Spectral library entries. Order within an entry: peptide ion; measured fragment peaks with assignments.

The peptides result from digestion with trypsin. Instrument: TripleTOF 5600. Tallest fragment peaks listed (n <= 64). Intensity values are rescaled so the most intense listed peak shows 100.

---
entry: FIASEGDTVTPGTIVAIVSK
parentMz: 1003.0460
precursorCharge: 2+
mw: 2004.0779
mass_to_charge: [1085.657, 984.598, 920.446, 1184.725, 1457.816, 1021.483, 923.429, 853.453, 902.410, 1086.642, 994.055, 598.325, 815.378, 968.474, 1672.918, 561.210, 720.313, 821.389, 332.198, 998.218, 333.215, 419.233, 530.263, 994.542, 1673.885, 369.222, 467.235, 233.163, 1586.857, 1148.536, 733.373, 427.238, 120.083, 168.073, 339.172, 401.213, 446.299, 513.261, 640.378, 735.425, 827.256, 1240.626, 780.401, 1400.819, 1235.101, 624.274, 1291.351, 217.079, 227.093, 234.151, 238.119, 277.151, 313.154, 1112.763, 1157.558, 1218.974, 1246.665, 1285.812, 1291.624, 1345.062, 1390.655, 1439.696, 1440.780, 1449.330]
intensity: [100, 90, 38, 27, 27, 24, 21, 19, 17, 17, 14, 14, 13, 13, 13, 13, 13, 13, 12, 11, 11, 10, 10, 10, 10, 10, 10, 9, 9, 9, 8, 8, 8, 8, 8, 8, 8, 8, 8, 8, 8, 8, 7, 7, 6, 6, 6, 6, 6, 6, 6, 6, 6, 6, 6, 6, 6, 6, 6, 6, 6, 6, 6, 6]
label: ["y11", "y10", "b9", "y12", "y15", "b10", null, null, "b9-H2O", null, "prec-H2O++", null, null, null, null, null, "b7", null, "b3", null, "y3", "b4", "b5-H2O", "prec-NH3++", "y17", null, null, "a2", "y16", null, null, null, "imm. F", null, null, "b4-H2O", "y4", null, null, null, null, null, null, "y14", null, null, null, null, null, null, null, null, null, null, "b12-H2O", null, null, null, null, null, null, null, "y15-NH3", null]
Assignment confidence: 0.99

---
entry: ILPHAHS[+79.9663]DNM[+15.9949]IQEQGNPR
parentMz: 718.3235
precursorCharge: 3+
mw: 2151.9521
mass_to_charge: [2152.955, 252.108, 828.392, 280.139, 700.332, 250.095, 272.175, 442.045, 941.491, 571.300, 443.234, 369.993, 1926.801, 642.934, 339.902, 422.088, 235.117, 986.325, 701.352, 522.066, 199.180, 606.750, 811.358, 277.047, 494.119, 915.396, 640.145, 2054.983, 421.100, 514.116, 189.075, 350.074, 378.029, 741.307, 888.334, 225.952, 255.149, 497.069, 838.377, 914.915, 225.031, 227.172, 554.263, 620.052, 727.311, 175.118, 906.399, 906.456, 1024.498, 923.913, 932.392, 1065.458, 1214.630, 1322.527, 1114.528]
intensity: [100, 86, 54, 51, 35, 24, 20, 18, 18, 16, 16, 13, 13, 13, 13, 13, 12, 11, 11, 11, 10, 10, 10, 9, 9, 9, 8, 8, 8, 8, 8, 8, 8, 8, 7, 6, 6, 6, 6, 6, 4, 4, 4, 4, 4, 4, 4, 4, 4, 3, 3, 3, 3, 2, 2]
label: ["prec", null, "y7", null, "y6", null, "y2", null, "y8", "y5", "y4", null, "y16", "y16+++", null, null, null, null, null, null, "a2", "b10++", "y7-NH3", null, null, null, null, null, null, null, null, null, null, null, null, null, "y2-NH3", null, null, "y16-H3PO4++", null, "b2", "y5-NH3", null, "b12++", "y1", null, null, null, null, "b16-H2O++", "b9", null, null, "b10-H3PO4"]
Assignment confidence: 0.99

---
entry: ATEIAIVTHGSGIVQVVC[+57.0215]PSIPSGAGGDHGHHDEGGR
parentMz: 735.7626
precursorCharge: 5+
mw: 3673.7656
mass_to_charge: [1542.643, 1839.812, 1250.675, 1137.589, 418.206, 1576.872, 1349.739, 864.367, 327.113, 1542.651, 670.290, 1675.935, 1001.428, 1999.838, 1999.850, 1445.591, 284.125, 935.531, 1349.746, 542.223, 533.228, 228.135, 1063.587, 1477.806, 345.125, 1477.799, 1358.563, 807.347, 1125.443, 2098.919, 260.107, 1222.676, 879.468, 1524.626, 723.381, 440.194, 486.255, 836.466, 302.136, 415.220, 289.164, 1080.568, 1176.672, 652.339, 327.206, 992.544, 1001.434, 780.404, 978.546, 1119.580, 155.083, 772.823, 921.411, 2326.037, 110.074, 845.347, 1230.497, 873.357, 599.340, 918.494, 167.083, 765.423, 751.404, 1078.591]
intensity: [100, 53, 49, 34, 27, 24, 22, 18, 18, 17, 16, 15, 15, 15, 14, 14, 12, 11, 11, 11, 10, 10, 10, 10, 10, 10, 10, 9, 9, 9, 9, 9, 9, 9, 8, 8, 8, 8, 8, 8, 7, 7, 7, 7, 7, 6, 6, 6, 6, 6, 6, 5, 5, 5, 5, 5, 5, 5, 5, 5, 5, 5, 5, 5]
label: ["y16", "y19", "b13", "b12", "y4", "b16", "b14", "y8", "internal-C[+57.0215]PS-H2O", null, "y6", "b17", "y9", "y20", null, "y15", "b3-H2O", null, null, null, "y5", "internal-VQ", null, null, "internal-C[+57.0215]PS", "b15", "y14", "y7", null, "y21", "internal-VC[+57.0215]", "a13", null, "y16-H2O", null, null, "b5", null, "b3", "b4", "y3", "b11", null, null, null, null, null, null, null, "b12-H2O", "b2-H2O", null, null, "y23", "imm. H", null, "y12", null, "b6", "b18++", null, null, null, null]
Assignment confidence: 0.99

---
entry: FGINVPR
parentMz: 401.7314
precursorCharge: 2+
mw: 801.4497
mass_to_charge: [202.109, 120.083, 655.388, 485.283, 272.173, 255.147, 123.116, 145.051, 598.362, 285.181, 175.118, 228.132, 284.188, 468.262, 245.148, 367.263, 284.686, 143.117, 371.237, 302.203, 227.137, 103.056, 324.215, 686.391, 102.096, 115.087, 146.056, 285.179, 334.737, 367.259, 486.293, 124.116, 140.083, 171.113, 205.101, 685.389, 384.740, 528.314, 382.209, 503.305, 286.191, 585.384, 620.346, 621.335, 672.363, 970.581, 1611.506, 869.578, 969.544, 1012.610]
intensity: [100, 97, 81, 68, 34, 32, 30, 27, 24, 24, 19, 18, 15, 15, 12, 12, 12, 11, 9, 8, 8, 8, 7, 7, 7, 7, 7, 7, 7, 7, 6, 6, 6, 6, 6, 6, 6, 5, 4, 3, 3, 2, 2, 2, 2, 2, 1, 1, 1, 1]
label: [null, "imm. F", "y6", "y4", "y2", "y2-NH3", null, null, "y5", null, "y1", "internal-IN", null, "y4-NH3", null, null, null, "internal-GI-CO", "y3", null, null, null, null, null, null, null, null, null, null, null, null, null, null, "internal-GI", "b2", null, null, null, null, null, null, null, null, null, null, null, null, null, null, null]
Assignment confidence: 0.99